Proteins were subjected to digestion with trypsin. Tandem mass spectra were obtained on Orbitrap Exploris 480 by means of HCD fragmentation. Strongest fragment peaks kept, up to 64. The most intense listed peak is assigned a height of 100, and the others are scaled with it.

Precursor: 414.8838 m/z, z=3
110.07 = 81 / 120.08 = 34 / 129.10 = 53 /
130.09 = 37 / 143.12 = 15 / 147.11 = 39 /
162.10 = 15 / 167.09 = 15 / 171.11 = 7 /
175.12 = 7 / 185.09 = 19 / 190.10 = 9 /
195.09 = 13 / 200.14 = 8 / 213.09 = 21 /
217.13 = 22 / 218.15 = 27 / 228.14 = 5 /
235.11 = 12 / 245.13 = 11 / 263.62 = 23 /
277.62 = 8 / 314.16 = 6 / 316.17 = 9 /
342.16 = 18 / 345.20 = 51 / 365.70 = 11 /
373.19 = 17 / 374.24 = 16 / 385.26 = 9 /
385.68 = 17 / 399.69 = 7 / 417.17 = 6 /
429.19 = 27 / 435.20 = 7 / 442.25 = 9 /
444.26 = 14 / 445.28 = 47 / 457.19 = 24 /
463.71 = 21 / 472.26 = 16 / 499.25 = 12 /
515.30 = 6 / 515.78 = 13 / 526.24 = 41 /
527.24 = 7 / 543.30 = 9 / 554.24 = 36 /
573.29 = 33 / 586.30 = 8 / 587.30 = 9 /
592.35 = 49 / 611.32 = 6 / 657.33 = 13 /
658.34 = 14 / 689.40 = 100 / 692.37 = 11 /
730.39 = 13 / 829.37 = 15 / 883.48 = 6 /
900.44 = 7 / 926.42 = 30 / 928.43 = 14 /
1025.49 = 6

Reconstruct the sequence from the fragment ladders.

Precursor m/z 414.8838, charge 3+, neutral mass 1241.630 Da.

y series (read from the C-terminus; start 19.018, water plus a proton):
y1 147.11: +128.09 = K
y2 218.15: +71.04 = A
y 374.24: +156.09 = a gap that fits R, or G + V (order open)
y 445.28: +71.04 = A
y 592.35: +147.07 = F
y 689.40: +97.05 = P
y 883.48: +194.08 = a gap that fits G + H (order open)
What is left from the last y ion to MH+: 359.16 = an unresolved gap

b ions, from the N-terminus, starting at a proton (1.007):
b2 213.09: +212.08 = a gap that fits D + P (order open)
b4 417.17: +204.08 = a gap that fits F + G (order open)
b5 554.24: +137.07 = H
b 926.42: +372.18 = an unresolved gap
b 1025.49: +99.07 = V
Taking water and the last b ion from MH+ leaves 199.14 = a gap that fits A + K (order open)

b 213.09 plus y 883.48 differs from the neutral mass plus two protons by 147.07 = F
b 417.17 plus y 883.48 differs from the neutral mass plus two protons by 57.01 = G
b 926.42 plus y 374.24 differs from the neutral mass plus two protons by 57.02 = G

That gives (212.08 Da)FGHPFAGVAK; these steps do not settle the rest.

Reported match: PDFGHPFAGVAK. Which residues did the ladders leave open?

PD accounts for the 212.08 gap (calc. 212.080).
Its calculated mass is 1241.619 Da, and the precursor gives 1241.630.

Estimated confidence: confident, 99%
Interpreted peaks: y7 689.40; immonium H 110.07; y1-H2O 129.10; y7²⁺ 345.20; y6 592.35; y5 445.28; a5 526.24; y1 147.11; y1-NH3 130.09; b5 554.24; immonium F 120.08; y11²⁺ 573.29; b9 926.42; y2 218.15; int DFGH 457.19; int PF-CO 217.13; b9²⁺ 463.71; b2 213.09; a2 185.09; int FGH 342.16; int PFAG 373.19; int PFAGV 472.26; y4 374.24; int VA-CO 143.12; int GH-CO 167.09; int GH 195.09; y10²⁺ 515.78; int PF 245.13; y9²⁺ 442.25; int PFAGVA 543.30; int PFA 316.17; y2-H2O 200.14; b5²⁺ 277.62; int VA 171.11; b8²⁺ 435.20; b7²⁺ 399.69; b4 417.17; y9 883.48; b10 1025.49; int AGV 228.14